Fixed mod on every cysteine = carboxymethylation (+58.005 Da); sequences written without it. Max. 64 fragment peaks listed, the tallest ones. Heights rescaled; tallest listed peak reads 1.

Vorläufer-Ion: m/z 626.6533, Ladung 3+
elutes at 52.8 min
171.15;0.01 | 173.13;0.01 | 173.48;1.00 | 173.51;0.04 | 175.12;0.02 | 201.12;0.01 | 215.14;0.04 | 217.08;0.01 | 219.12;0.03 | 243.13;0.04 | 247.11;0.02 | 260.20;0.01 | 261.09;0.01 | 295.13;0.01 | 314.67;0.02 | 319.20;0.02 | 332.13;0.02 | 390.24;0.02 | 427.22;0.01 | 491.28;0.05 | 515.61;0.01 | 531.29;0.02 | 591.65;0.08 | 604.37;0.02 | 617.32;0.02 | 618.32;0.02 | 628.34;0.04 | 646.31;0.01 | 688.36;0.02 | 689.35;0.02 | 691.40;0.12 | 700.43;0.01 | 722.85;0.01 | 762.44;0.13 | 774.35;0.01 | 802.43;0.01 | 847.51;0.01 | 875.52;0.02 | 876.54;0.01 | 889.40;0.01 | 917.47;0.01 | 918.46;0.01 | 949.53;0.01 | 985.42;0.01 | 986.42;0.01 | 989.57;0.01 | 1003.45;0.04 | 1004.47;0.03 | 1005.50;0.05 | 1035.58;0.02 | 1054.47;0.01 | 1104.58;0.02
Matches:
1. LETTSNQDNLASITATAK (confidence 99%)
Modified residues: none | Molecular formula: C77H132N22O32 | Mass error: +0.1 ppm | Bonds covered: 11 of 17 | Stretches of unproven order: L1-E2, T3-N6, T16-K18
Peak identities: 201.12 = y2-NH3+; 215.14 = a2+; 243.13 = b2+; 319.20 = y3+; 390.24 = y4+; 427.22 = b4-H2O+; 491.28 = y5+; 604.37 = y6+; 646.31 = b6+; 691.40 = y7+; 762.44 = y8+; 774.35 = b7+; 875.52 = y9+; 889.40 = b8+; 985.42 = b9-H2O+; 986.42 = b9-NH3+; 989.57 = y10+; 1003.45 = b9+; 1104.58 = y11+

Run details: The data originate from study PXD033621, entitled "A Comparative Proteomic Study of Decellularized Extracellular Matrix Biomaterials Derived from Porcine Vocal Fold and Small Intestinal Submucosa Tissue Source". The specimen is from Sus scrofa. Experimental condition: material: vocal fold; treatment: decellularized. The peptides result from digestion with trypsin. The mass spectrometer was Orbitrap Fusion.